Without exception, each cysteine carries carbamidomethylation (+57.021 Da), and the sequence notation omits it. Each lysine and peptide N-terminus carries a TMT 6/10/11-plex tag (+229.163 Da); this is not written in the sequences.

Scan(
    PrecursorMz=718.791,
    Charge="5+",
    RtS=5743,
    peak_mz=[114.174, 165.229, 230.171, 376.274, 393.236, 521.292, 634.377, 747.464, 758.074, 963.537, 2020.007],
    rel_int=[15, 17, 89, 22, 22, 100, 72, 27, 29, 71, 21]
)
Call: YQILTDIEIPDDKNFFSDDEKK
Reliability: 90%
Molecular formula: C152[13C]16H261N31[15N]4O50
Theoretical neutral mass: 3588.9375 Da
Matched intensity: 89%
Protein match: Complement C3 (c3a.2, Q3MU74)
Protein positions: 81-102
Organism: Danio rerio
Precursor neutral mass: 3588.919 Da
Assignments: 376.27 (y1) | 758.07 (y13(3+)) | 393.24 (b1) | 521.29 (b2) | 634.38 (b3) | 747.46 (b4) | 963.54 (b6) | 230.17 (tag ion)

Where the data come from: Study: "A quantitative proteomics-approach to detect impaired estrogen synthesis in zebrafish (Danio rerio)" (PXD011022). Material from Danio rerio was analysed. The peptides come from proteins digested with trypsin. Instrument: Q Exactive.